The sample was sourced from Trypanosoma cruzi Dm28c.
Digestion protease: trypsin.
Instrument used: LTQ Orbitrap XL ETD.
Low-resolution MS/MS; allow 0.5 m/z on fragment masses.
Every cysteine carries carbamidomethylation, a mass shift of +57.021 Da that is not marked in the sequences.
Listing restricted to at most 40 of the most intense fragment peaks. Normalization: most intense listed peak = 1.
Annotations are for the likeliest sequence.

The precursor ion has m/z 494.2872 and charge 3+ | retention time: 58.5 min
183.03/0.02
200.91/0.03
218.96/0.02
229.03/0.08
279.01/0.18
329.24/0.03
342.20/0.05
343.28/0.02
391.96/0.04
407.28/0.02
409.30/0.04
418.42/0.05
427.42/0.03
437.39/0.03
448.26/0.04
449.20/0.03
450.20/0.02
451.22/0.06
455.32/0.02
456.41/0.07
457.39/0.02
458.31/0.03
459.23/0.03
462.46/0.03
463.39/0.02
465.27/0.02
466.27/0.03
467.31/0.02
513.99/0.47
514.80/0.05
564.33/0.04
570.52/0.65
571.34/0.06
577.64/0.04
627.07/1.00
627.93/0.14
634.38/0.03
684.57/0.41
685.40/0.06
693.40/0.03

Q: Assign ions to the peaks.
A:
329.24  y3
391.96  y7^2
456.41  y8^2
513.99  y9^2
570.52  y10^2
627.07  y11^2
684.57  y12^2
229.03  b2
342.20  b3
455.32  b4

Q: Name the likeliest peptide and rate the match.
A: IDILDEALLRPGR
Confidence in the match: 95%
Competing matches: none close